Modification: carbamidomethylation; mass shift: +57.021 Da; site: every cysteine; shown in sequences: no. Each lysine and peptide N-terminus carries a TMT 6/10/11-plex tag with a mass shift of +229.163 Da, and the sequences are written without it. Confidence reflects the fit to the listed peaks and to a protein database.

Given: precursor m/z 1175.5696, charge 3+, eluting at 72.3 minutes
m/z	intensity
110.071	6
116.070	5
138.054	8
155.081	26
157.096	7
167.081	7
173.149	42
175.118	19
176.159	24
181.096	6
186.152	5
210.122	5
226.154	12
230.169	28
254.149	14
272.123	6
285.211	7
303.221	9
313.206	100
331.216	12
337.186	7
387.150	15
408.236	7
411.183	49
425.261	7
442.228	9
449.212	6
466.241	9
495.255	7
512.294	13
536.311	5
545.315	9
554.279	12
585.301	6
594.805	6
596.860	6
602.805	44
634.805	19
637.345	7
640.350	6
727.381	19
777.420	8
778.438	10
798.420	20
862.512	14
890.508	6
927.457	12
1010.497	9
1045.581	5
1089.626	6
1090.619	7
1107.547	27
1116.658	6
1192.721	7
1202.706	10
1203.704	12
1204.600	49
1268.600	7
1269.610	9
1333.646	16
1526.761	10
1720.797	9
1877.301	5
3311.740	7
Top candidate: T[Phospho]PPRDLPTIPGVTSPSSDEPPM[Oxidation]EASQSHLR 90%
Mass error: +0.4 ppm; Intensity explained: 55%; Backbone bonds with an ion: 11 of 29; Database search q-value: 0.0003; From protein: Eukaryotic translation initiation factor 4E-binding protein 1 (EIF4EBP1, Q13541); Protein positions: 70-99; Order not fixed by the main ion series: P2-L6, P7-V12, T13-E19, P20-M22, H28-L29
What each peak is:
411.183,b1+
1204.600,y11-CH4SO+
602.805,y11-CH4SO++
230.169,tag ion
1107.547,y10-CH4SO+
798.420,y7+
175.118,y1+
634.805,y11++
727.381,y6+
1333.646,y12-CH4SO+
387.150,int. PSSD
254.149,int. PGV
512.294,y4+
927.457,y8+
1203.704,b9-H3PO4+ 13C
1202.706,b9-H3PO4+
778.438,b5-H3PO4+
466.241,int. PPRD
545.315,b8-H3PO4++
442.228,int. PGVTS
1010.497,y9-CH4SO+
1269.610,y11+ 13C
777.420,b12++
1268.600,y11+
495.255,b6++
425.261,y3+
408.236,y3-NH3+
272.123,int. SPS
640.350,y5+
110.071,immonium H
1089.626,b8-H3PO4+
585.301,b8-H2O++

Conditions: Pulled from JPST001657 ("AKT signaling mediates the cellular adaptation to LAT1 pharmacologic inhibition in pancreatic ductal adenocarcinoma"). Biological source: Homo sapiens. Digestion was done with trypsin. Tandem mass spectra were obtained on Q Exactive.